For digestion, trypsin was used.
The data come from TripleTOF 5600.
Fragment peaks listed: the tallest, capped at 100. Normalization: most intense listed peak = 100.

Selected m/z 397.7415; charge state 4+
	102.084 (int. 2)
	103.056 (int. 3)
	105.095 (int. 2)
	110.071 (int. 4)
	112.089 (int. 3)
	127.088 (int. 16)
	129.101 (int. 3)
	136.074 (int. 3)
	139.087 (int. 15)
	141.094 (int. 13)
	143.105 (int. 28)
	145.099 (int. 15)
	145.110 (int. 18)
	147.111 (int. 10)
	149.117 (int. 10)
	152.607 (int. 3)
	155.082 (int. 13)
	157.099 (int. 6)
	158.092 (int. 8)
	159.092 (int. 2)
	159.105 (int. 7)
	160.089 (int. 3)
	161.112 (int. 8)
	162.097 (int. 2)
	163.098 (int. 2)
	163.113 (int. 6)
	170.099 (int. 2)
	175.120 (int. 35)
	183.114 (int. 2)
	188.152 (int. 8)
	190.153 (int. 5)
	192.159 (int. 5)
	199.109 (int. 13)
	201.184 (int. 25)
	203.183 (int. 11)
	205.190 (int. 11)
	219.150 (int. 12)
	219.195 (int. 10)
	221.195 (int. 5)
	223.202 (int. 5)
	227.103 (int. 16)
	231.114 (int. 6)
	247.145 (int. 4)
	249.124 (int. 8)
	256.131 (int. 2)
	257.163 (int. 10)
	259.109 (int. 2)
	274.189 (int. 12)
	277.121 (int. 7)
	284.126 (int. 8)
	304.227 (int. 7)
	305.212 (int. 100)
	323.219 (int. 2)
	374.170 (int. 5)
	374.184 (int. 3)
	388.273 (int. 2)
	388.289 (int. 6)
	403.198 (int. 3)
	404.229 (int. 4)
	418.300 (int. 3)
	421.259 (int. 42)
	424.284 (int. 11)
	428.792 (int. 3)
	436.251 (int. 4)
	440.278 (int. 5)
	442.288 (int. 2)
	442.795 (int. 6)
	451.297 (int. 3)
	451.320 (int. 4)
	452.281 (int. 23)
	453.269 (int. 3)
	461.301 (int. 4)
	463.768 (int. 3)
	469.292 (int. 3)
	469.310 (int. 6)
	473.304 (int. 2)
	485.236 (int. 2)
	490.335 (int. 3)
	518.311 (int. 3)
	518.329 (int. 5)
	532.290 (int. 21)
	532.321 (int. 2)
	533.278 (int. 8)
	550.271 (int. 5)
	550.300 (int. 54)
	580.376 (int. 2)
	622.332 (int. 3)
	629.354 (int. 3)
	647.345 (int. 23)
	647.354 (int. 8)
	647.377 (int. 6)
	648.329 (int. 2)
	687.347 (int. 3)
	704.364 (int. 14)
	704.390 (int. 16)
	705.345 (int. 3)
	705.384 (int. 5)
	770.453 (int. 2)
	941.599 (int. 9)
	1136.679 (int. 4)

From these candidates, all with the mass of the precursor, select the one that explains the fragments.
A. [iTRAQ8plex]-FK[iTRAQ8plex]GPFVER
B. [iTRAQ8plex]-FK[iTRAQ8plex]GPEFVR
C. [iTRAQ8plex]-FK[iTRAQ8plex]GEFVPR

[iTRAQ8plex]-FK[iTRAQ8plex]GPEFVR, choice B. The matched b and y ions number 8 for A, 10 for B and 8 for C.

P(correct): 0.99
Assignments: cleaved tag 305.212; y4 550.300; y3 421.259; y1 175.120; b1 452.281; y4-H2O 532.290; y6 704.364; y2 274.189; a1 424.284; y2-NH3 257.163; b3 941.599; y5 647.354; y1-NH3 158.092; internal GPE 284.126; y4-NH3 533.278; b2++ 442.795; internal PEF 374.170; y3-NH3 404.229; y7 1136.679; y6-NH3 687.347